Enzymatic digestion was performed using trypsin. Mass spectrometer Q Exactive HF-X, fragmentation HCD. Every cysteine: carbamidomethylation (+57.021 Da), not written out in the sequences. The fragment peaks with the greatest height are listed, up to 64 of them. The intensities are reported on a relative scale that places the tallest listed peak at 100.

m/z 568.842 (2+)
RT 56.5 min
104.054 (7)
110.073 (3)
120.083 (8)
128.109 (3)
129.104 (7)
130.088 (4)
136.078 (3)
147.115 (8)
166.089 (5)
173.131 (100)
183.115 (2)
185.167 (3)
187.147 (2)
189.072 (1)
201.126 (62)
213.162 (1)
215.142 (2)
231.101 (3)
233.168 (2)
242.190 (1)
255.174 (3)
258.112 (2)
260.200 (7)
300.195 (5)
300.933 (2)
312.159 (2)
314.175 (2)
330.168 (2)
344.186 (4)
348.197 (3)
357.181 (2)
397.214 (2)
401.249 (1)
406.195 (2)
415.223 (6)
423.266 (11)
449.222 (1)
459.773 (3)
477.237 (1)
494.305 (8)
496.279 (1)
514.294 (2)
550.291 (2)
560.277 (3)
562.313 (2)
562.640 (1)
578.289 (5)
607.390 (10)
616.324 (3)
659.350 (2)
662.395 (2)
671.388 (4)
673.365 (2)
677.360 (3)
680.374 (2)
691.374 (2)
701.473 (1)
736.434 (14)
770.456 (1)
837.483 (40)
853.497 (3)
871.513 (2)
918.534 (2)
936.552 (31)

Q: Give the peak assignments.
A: 129.104 = y1-H2O+; 130.088 = y1-NH3+; 136.078 = imm(Y); 147.115 = y1+; 173.131 = a2+; 183.115 = b2-H2O+; 185.167 = int. LV-CO; 201.126 = b2+; 213.162 = int. LV; 231.101 = int. TE; 242.190 = y2-H2O+; 260.200 = y2+; 300.195 = b3+; 312.159 = int. VTE-H2O; 314.175 = int. ELA; 330.168 = int. VTE; 344.186 = int. TEL; 348.197 = int. LAY; 401.249 = b4+; 415.223 = int. TELA; 423.266 = y3+; 459.773 = y8-H2O++; 477.237 = int. ELAY; 494.305 = y4+; 607.390 = y5+; 736.434 = y6+; 837.483 = y7+; 918.534 = y8-H2O+; 936.552 = y8+

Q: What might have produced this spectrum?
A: SLVTELAYLK
Confidence in the match: 99%
Next best: none found